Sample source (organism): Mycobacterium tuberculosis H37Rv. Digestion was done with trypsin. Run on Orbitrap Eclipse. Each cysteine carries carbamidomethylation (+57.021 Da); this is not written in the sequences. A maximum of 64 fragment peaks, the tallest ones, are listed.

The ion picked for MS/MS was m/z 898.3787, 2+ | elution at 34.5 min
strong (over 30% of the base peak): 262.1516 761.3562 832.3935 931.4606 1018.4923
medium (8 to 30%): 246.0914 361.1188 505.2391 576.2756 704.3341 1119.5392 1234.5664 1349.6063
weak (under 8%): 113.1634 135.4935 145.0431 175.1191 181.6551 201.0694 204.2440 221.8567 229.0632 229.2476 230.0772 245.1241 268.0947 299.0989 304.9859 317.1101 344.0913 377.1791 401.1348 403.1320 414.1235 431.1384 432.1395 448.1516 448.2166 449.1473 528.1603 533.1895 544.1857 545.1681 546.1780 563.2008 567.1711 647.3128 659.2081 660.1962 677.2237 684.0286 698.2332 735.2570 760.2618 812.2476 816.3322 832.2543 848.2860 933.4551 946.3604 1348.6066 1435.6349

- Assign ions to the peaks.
  175.1191 is y1 +R | 262.1516 is y2 +S | 377.1791 is y3 +D | 448.2166 is y4 +A | 505.2391 is y5 +G | 576.2756 is y6 +A | 647.3128 is y7 +A | 704.3341 is y8 +G | 761.3562 is y9 +G | 832.3935 is y10 +A | 931.4606 is y11 +V | 1018.4923 is y12 +S | 1119.5392 is y13 +T | 1234.5664 is y14 +D | 1348.6066 is y15 +N | 1435.6349 is y16 +S | 246.0914 is b2 +MN | 361.1188 is b3 +D | 448.1516 is b4 +S | 677.2237 is b6 +ND | 245.1241 is y2-NH3 | 229.0632 is b2-NH3 | 344.0913 is b3-NH3 | 544.1857 is b5-H2O | 545.1681 is b5-NH3 | 659.2081 is b6-H2O | 660.1962 is b6-NH3 | 760.2618 is b7-H2O | 946.3604 is b9-H2O | 230.0772 is internal-ND | 299.0989 is internal-NDS-H2O | 317.1101 is internal-NDS | 432.1395 is internal-DSND | 1349.6063 is y15 iso1

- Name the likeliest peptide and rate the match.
  MNDSNDTSVAGGAAGADSR (very high, 99%)